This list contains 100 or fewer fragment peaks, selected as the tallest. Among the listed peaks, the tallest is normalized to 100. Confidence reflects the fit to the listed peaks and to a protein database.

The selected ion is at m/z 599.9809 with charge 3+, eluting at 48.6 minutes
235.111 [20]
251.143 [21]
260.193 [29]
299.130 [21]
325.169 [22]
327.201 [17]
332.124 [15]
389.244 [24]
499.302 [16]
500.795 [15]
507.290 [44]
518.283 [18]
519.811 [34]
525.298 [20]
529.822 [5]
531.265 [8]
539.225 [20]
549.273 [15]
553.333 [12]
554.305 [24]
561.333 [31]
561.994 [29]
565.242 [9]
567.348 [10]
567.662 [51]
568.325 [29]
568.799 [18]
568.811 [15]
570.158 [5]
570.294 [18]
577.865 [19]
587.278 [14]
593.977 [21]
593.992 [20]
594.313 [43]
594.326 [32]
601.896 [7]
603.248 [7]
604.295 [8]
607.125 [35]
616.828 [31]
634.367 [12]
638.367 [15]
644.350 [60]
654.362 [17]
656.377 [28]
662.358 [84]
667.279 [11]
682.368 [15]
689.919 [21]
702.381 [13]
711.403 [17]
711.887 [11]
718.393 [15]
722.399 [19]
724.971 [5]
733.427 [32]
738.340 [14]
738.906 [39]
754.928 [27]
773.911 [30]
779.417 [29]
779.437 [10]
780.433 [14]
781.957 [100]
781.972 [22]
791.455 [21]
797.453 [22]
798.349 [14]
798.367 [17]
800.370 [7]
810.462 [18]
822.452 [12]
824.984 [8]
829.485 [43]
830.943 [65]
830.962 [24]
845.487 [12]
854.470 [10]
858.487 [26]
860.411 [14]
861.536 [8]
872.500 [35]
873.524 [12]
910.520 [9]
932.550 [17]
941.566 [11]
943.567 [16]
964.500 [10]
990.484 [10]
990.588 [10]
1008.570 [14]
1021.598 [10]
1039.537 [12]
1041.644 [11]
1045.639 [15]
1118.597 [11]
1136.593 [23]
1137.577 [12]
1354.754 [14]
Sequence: HPSLGGLPIKS(+79.97)LEEIK
Posterior probability: 99%
Molecular formula: C78H133N20O26P
Calculated mass: 1796.9438 Da
Precursor mass error: -12.7 ppm
Matched intensity: 44%
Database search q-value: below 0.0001
Species: Homo sapiens
Precursor neutral mass: 1796.921 Da
Residues the ladder does not order: P2-S3, S11-L12, I15-K16
Peak annotations:
mz,ion
260.193,y2
389.244,y3
500.795,b10²⁺
518.283,y4
519.811,y9-H3PO4²⁺
525.298,int(PSLGGL)
531.265,b6-H2O
549.273,b6
568.799,y9²⁺
593.992,prec-H2O³⁺
594.313,prec-NH3³⁺
594.326,prec-H2O³⁺+i
616.828,y10-NH3²⁺
634.367,a7
644.350,b7-H2O
656.377,b13-H3PO4²⁺
662.358,b7
682.368,y12²⁺
689.919,y13-H3PO4²⁺
733.427,y14-H3PO4²⁺
738.906,y13²⁺
773.911,y14-NH3²⁺
781.957,y15-H3PO4²⁺
798.367,y6
822.452,y15-NH3²⁺
830.943,y15²⁺
872.500,b9
941.566,y8-H3PO4
1039.537,y8
1118.597,y9-H2O
1136.593,y9

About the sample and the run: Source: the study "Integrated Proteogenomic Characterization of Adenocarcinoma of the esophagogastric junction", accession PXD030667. Origin (species): Homo sapiens. Digest: trypsin. Instrument used: autoflex.